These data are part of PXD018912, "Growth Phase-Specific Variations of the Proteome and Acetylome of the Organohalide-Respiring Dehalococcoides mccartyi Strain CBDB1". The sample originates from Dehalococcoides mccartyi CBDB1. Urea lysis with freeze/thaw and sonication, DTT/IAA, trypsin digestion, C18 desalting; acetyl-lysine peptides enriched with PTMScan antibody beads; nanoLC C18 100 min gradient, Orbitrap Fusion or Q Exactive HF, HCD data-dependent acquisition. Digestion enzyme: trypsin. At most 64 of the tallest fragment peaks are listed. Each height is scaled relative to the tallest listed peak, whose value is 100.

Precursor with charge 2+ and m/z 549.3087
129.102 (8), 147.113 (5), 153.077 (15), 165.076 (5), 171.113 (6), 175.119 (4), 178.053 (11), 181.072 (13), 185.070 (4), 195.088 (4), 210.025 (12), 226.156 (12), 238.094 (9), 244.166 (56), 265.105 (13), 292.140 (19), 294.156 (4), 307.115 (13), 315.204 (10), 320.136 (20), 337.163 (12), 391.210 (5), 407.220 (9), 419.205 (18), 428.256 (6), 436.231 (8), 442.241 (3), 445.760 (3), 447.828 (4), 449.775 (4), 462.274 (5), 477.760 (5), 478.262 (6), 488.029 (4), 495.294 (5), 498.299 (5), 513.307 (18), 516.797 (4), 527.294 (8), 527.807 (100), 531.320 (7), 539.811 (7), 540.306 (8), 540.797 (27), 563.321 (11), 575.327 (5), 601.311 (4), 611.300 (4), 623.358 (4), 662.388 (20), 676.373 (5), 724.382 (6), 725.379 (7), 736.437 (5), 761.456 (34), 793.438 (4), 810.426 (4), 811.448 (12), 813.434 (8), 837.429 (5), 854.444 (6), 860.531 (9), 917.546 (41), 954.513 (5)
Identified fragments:
* 244.166 = y2+
* 917.546 = y9+
* 761.456 = y7+
* 540.797 = parent-NH3++
* 662.388 = y6+
* 153.077 = a1+
* 181.072 = b1+
* 226.156 = y2-H2O+
* 337.163 = b3+
* 563.321 = y5+
* 315.204 = y3+
* 860.531 = y8+
* 238.094 = b2+
* 436.231 = b4+
* 540.306 = parent-H2O++
* 129.102 = y1-H2O+
* 147.113 = y1+
* 462.274 = y4+
Peptide: (+43.01)-HGVVVTFAPK, probability 0.90
Formula: C51H80N14O13
Theoretical neutral mass: 1096.6029 Da
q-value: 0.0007
From protein: glutamine synthetase (glnA, A0A916NW37)
Location: 251-260
Organism: Dehalococcoides mccartyi
Measured neutral mass: 1096.603 Da
Stretches of unproven order: none